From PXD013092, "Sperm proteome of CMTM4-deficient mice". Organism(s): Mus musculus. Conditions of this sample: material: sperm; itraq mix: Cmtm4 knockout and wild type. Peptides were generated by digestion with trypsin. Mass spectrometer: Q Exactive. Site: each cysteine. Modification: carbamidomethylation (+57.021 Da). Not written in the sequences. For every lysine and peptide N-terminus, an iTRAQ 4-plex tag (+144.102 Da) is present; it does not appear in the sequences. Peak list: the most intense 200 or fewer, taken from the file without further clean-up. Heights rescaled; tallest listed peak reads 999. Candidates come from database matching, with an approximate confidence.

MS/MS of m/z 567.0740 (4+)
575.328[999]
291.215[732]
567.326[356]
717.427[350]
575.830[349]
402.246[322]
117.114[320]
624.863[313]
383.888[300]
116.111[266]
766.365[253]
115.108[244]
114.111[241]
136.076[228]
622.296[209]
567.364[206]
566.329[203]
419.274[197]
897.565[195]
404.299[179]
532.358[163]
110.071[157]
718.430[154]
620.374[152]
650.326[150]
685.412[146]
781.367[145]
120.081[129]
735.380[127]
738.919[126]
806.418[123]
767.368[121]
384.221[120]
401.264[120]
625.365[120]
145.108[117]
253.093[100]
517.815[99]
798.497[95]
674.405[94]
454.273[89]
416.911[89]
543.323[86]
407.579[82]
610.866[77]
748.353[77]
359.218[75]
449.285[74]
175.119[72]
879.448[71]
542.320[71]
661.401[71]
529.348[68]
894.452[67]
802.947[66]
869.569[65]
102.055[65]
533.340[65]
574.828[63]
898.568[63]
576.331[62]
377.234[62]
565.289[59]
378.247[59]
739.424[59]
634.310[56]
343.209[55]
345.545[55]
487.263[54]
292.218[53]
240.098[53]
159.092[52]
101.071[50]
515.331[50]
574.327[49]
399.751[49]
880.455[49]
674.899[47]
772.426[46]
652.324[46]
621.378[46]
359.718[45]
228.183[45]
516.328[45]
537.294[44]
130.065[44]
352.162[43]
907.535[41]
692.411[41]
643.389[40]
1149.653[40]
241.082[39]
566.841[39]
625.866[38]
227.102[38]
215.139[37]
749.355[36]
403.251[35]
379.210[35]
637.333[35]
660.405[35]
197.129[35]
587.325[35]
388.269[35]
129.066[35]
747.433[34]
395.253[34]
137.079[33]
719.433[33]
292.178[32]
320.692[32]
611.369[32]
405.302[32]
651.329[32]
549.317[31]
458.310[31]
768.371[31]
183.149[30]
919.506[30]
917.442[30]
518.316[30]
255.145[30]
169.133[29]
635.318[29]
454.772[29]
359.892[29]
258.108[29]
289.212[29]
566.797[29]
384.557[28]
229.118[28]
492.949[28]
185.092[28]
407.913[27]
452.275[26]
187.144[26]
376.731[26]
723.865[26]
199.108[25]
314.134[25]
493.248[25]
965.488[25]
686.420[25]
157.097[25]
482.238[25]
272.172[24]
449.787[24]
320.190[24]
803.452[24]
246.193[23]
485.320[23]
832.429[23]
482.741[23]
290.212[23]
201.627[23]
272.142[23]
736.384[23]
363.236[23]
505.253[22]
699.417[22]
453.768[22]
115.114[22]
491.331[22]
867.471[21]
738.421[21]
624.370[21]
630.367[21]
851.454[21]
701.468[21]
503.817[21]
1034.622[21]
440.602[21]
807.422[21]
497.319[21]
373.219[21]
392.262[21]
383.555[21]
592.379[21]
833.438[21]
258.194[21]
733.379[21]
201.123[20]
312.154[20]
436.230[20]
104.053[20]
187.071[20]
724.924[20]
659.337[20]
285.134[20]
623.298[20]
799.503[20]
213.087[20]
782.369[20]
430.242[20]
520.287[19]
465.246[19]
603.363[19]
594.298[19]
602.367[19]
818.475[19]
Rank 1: RVGIDLVHDVVEQELQK (confident)
Formula: C94[13C]6H169N27[15N]2O30; Calculated monoisotopic mass: 2264.2732 Da; Mass error: -2.8 ppm; Explained intensity: 50%; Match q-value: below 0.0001; From protein: Tektin-1 (Tekt1, Q9DAJ2); Location: 122-138; Species: Mus musculus; Measured neutral mass: 2264.267 Da; Order not fixed by the main ion series: R1-D5, V11-E12
Ion assignments: {"291.22": "y1", "419.27": "y2", "532.36": "y3", "661.40": "y4", "685.41": "b5", "343.21": "b5²⁺", "798.50": "b6", "399.75": "b6²⁺", "897.57": "b7", "449.29": "b7²⁺", "1034.62": "b8", "517.82": "b8²⁺", "345.55": "b8³⁺", "1149.65": "b9", "575.33": "b9²⁺", "383.89": "b9³⁺", "624.86": "b10²⁺", "416.91": "b10³⁺", "738.92": "b12²⁺", "492.95": "b12³⁺", "802.95": "b13²⁺", "867.47": "b14²⁺", "401.26": "y2-H2O", "402.25": "y2-NH3", "201.63": "y2-NH3²⁺", "515.33": "y3-NH3", "643.39": "y4-H2O", "772.43": "y5-NH3", "869.57": "a7", "157.10": "internal VG", "201.12": "internal ID-CO", "229.12": "internal ID", "240.10": "internal EQ-H2O", "253.09": "internal HD", "258.11": "internal EQ", "352.16": "internal VHD", "465.25": "internal DLVH", "101.07": "imm Q", "102.06": "imm E", "110.07": "imm H", "145.11": "cleaved tag", "114.11": "tag reporter", "115.11": "tag reporter", "115.11": "tag reporter", "116.11": "tag reporter", "117.11": "tag reporter", "292.22": "y1 13C", "384.22": "b9³⁺ 13C", "384.56": "b9³⁺ 13C2", "403.25": "y2-NH3 13C", "449.79": "b7²⁺ 13C", "518.32": "b8²⁺ 13C", "575.83": "b9²⁺ 13C", "576.33": "b9²⁺ 13C2", "625.37": "b10²⁺ 13C", "625.87": "b10²⁺ 13C2", "686.42": "b5 13C", "739.42": "b12²⁺ 13C", "799.50": "b6 13C", "803.45": "b13²⁺ 13C", "898.57": "b7 13C"}